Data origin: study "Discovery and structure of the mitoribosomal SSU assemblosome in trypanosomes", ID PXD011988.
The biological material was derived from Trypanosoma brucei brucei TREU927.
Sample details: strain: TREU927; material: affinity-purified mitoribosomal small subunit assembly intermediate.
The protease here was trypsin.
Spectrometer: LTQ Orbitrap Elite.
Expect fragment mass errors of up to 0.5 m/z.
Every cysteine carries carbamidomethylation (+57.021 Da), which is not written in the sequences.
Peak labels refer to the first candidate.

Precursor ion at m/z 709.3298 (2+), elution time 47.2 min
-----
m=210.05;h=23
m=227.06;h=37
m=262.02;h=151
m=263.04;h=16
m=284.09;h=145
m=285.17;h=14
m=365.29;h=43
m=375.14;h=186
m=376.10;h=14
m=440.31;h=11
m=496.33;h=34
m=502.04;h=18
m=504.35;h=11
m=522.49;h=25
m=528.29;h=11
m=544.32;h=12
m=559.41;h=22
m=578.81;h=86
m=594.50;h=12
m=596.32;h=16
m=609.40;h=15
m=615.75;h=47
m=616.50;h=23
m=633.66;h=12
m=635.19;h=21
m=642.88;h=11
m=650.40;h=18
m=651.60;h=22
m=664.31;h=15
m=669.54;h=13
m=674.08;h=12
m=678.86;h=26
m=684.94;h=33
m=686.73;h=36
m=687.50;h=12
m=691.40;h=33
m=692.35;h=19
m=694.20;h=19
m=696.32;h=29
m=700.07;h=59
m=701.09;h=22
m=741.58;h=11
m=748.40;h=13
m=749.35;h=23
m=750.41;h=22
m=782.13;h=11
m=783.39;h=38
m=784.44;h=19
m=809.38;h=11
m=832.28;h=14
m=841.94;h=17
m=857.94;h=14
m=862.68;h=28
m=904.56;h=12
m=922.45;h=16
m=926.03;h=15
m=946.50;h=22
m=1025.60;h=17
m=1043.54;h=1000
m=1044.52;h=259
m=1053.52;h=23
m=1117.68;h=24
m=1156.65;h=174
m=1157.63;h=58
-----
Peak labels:
- 365.29: y3
- 496.33: y4
- 696.32: y6
- 783.39: y7
- 946.50: y8
- 1043.54: y9
- 522.49: y9^2+
- 1156.65: y10
- 578.81: y10^2+
- 262.02: b2
- 375.14: b3
- 635.19: b5
- 1053.52: b9
- 376.10: b3 iso1
- 784.44: y7 iso1
- 1044.52: y9 iso1
- 1157.63: y10 iso1
Proposed peptide: TCLPYSSLMSMK
Assignment confidence: firm
Competing matches: -
Molecular formula: C60H100N14O19S3
Theoretical neutral mass: 1416.6451 Da
Explained intensity: 68%
Bonds covered: 7 of 11
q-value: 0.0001
Protein: Ribosomal protein L22p/L17e (Tb07.13M20.680, Q57Y86)
Taxon: Trypanosoma brucei
Neutral mass: 1416.645 Da